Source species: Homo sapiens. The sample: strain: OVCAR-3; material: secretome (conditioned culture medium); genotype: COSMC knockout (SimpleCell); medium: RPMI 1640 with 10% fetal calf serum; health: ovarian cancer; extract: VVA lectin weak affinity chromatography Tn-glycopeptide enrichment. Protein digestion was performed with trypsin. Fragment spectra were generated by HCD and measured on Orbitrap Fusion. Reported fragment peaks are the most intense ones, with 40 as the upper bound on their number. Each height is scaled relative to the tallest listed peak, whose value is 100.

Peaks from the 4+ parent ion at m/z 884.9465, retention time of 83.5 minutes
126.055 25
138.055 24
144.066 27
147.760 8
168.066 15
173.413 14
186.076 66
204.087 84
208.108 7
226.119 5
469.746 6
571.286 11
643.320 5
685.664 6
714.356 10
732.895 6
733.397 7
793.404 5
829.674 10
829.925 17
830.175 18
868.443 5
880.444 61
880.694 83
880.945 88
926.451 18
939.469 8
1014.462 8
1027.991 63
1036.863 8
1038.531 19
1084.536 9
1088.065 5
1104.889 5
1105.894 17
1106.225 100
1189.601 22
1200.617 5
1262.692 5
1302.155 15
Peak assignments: b2-H2O 208.108 | b2 226.119 | b9-H2O^2+ 571.286 | y17^3+ 685.664 | b12-H2O^2+ 732.895 | b12-H2O^2+ isotope 733.397 | y20^3+ 793.404 | y22^3+ 868.443 | precursor-H2O^4+ 880.444 | precursor-NH3^4+ 880.694 | precursor-NH3^4+ isotope 880.945 | y17^2+ 1027.991 | y18^2+ 1084.536 | y20^2+ 1189.601 | y22^2+ 1302.155
Peptide: QPPVT(+203.08)HAPQPLLPGS(+203.08)VRPLPC(+57.02)GPQEAAC(+57.02)R [less likely, 30%]
Observed mass: 3535.757 Da